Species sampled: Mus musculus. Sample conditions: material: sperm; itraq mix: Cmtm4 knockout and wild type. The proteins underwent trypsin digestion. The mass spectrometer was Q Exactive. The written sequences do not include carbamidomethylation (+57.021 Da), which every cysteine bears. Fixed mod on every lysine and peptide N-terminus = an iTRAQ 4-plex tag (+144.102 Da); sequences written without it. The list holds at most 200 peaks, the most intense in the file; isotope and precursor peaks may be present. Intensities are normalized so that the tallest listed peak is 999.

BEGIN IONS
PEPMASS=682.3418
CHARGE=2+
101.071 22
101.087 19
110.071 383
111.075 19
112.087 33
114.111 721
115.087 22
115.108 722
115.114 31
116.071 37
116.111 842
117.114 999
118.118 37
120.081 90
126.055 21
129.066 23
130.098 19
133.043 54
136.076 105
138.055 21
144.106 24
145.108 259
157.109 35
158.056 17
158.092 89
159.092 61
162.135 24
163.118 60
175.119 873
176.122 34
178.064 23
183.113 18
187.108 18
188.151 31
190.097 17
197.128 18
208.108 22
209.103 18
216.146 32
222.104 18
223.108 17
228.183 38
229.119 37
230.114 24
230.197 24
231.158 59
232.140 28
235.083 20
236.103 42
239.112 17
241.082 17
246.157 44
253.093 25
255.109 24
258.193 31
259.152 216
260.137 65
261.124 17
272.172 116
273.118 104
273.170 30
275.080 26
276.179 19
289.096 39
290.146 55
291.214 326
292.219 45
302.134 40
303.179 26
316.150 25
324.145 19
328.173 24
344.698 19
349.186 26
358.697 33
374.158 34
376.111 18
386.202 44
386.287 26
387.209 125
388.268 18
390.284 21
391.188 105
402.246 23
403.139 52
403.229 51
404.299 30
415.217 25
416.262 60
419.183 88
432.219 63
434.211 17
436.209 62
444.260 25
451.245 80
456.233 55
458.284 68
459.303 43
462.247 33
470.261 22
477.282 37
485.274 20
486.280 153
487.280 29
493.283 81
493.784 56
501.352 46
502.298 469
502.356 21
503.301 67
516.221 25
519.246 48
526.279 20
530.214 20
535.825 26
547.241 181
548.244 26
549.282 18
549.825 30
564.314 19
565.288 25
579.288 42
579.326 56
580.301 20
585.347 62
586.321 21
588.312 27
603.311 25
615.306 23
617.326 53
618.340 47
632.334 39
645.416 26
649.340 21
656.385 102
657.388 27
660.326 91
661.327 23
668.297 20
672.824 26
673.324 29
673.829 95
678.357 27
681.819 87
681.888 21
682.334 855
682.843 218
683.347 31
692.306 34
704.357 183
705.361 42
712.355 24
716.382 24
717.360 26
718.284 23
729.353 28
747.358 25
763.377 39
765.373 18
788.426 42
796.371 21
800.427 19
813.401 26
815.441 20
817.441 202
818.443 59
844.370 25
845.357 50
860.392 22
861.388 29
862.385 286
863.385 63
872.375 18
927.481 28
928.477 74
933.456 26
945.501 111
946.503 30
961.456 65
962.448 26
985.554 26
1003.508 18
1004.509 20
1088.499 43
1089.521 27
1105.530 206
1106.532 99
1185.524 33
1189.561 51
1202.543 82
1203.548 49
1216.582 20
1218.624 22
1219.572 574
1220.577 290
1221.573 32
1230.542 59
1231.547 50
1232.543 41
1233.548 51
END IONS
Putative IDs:
#1 NCQLSDVLDR [99%]
Mods: only the fixed ones
Formula: C52[13C]3H94N17[15N]O20S
Intensity explained: 53%
Bond coverage: 9 of 9
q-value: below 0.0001
Taxon: Mus musculus
Measured neutral mass: 1362.669 Da
Stretches of unproven order: none
Matched peaks: 175.119 [y1] | 290.146 [y2] | 403.229 [y3] | 502.298 [y4] | 617.326 [y5] | 704.357 [y6] | 817.441 [y7] | 945.501 [y8] | 1105.530 [y9] | 259.152 [b1] | 419.183 [b2] | 547.241 [b3] | 660.326 [b4] | 747.358 [b5] | 862.385 [b6] | 961.456 [b7] | 1189.561 [b9] | 157.109 [y1-H2O] | 158.092 [y1-NH3] | 273.118 [y2-NH3] | 386.202 [y3-NH3] | 485.274 [y4-NH3] | 927.481 [y8-H2O] | 928.477 [y8-NH3] | 1088.499 [y9-NH3] | 530.214 [b3-NH3] | 729.353 [b5-H2O] | 844.370 [b6-H2O] | 845.357 [b6-NH3] | 231.158 [a1] | 391.188 [a2] | 519.246 [a3] | 632.334 [a4] | 933.456 [a7] | 673.829 [precursor-NH3++] | 229.119 [int(LD)] | 289.096 [int(CQ)] | 302.134 [int(SDV)] | 316.150 [int(LSD)] | 415.217 [int(LSDV)] | 101.071 [imm Q] | 112.087 [imm R-NH3] | 133.043 [imm C(cam)] | 145.108 [whole tag] | 114.111 [tag reporter] | 115.108 [tag reporter] | 115.114 [tag reporter] | 116.111 [tag reporter] | 117.114 [tag reporter] | 118.118 [tag reporter 13C] | 176.122 [y1 13C] | 503.301 [y4 13C] | 548.244 [b3 13C] | 661.327 [b4 13C] | 705.361 [y6 13C] | 818.443 [y7 13C] | 863.385 [b6 13C] | 946.503 [y8 13C] | 1106.532 [y9 13C]